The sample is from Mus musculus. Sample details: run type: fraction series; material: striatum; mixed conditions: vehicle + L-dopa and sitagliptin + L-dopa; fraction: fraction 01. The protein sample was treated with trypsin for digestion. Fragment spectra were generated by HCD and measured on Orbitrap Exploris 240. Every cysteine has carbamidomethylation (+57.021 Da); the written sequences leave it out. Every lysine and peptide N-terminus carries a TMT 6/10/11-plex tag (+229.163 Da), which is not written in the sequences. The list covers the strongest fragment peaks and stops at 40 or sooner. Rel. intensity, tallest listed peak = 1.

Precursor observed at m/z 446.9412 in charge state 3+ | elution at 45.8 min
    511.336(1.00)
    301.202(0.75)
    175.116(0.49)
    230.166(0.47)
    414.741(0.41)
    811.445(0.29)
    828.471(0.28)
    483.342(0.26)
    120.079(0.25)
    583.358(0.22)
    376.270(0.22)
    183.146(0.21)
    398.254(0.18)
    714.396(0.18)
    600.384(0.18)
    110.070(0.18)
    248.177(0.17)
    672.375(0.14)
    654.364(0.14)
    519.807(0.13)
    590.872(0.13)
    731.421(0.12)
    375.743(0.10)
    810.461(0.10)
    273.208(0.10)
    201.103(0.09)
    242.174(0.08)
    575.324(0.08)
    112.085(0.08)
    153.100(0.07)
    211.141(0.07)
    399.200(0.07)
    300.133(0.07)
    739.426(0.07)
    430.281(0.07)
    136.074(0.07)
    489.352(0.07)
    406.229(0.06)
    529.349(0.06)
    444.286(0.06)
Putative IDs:
1. APIPMAVVRR - very high, 99%
PTMs: only the fixed ones | Elemental formula: C57[13C]4H108N17[15N]O13S | Calculated monoisotopic mass: 1337.8169 Da | Neutral mass: 1337.802 Da | Residues whose order the peaks leave open: V8-R9
Marked peaks: 511.34 [b3]; 301.20 [b1]; 175.12 [y1]; 230.17 [tag ion]; 414.74 [y7++]; 811.45 [y7-NH3]; 828.47 [y7]; 483.34 [a3]; 583.36 [y5-NH3]; 183.15 [int(PI-CO)]; 398.25 [b2]; 714.40 [y6-NH3]; 600.38 [y5]; 654.36 [int(PMAVVR)]; 519.81 [y9++]; 731.42 [y6]; 810.46 [b6]; 273.21 [a1]; 112.09 [imm(R-NH3)]; 211.14 [int(PI)]; 399.20 [int(PMAV)]; 300.13 [int(PMA)]; 739.43 [b5]; 430.28 [y3]; 406.23 [y7-NH3++]; 529.35 [y4]